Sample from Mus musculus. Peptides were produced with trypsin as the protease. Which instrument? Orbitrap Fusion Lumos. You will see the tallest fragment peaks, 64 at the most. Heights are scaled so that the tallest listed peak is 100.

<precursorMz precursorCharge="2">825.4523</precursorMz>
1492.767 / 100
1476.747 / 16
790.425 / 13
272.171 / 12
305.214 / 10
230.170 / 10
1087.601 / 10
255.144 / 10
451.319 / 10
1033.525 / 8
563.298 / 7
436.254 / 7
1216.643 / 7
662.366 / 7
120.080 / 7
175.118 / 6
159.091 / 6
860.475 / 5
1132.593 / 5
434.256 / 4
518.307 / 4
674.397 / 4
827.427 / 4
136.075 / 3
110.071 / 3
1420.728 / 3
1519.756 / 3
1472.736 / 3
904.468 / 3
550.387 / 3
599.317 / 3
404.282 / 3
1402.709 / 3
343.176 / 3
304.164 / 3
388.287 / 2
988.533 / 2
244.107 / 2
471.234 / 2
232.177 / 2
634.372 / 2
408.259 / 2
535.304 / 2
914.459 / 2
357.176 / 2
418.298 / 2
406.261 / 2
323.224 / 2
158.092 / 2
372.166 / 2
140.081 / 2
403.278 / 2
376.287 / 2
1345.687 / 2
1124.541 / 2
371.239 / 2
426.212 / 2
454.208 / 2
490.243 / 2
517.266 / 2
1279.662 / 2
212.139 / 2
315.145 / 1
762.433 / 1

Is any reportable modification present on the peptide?
Yes, it bears a TMTpro tag on the N-terminus.

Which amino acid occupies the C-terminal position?
R, that is, arginine.

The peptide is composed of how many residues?
The peptide has 11 residues.

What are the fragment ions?
y1 175.118, y2 272.171, y3 371.239, y4 518.307, y6 674.397, y7 860.475, y8 988.533, y9 1087.601, y10 1216.643, b1 434.256, b2 563.298, b3 662.366, b4 790.425, b6 1033.525, b7 1132.593, b8 1279.662, y1-NH3 158.092, y2-NH3 255.144, a1 406.261, a2 535.304, a3 634.372, a4 762.433, GVF internal 304.164, WGV internal 343.176, EVQ internal 357.176, QWG internal 372.166, VQWG internal 471.234, WGVF internal 490.243, imm F 120.080, imm W 159.091, tag ion 305.214

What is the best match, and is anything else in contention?
(tmtpro)-EEVQWGVFVPR
Certainty: confident

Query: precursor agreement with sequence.
Against the calculated m/z of 825.4522, the error is +0.2 ppm.

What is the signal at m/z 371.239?
The peak at m/z 371.239 is y3: the last 3 residues (VPR), charge 1+.

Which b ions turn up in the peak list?
b1, b2, b3, b4, b6, b7 and b8.

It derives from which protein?
WD repeat-containing protein 75 (Wdr75, Q3U821), residues 626 to 636.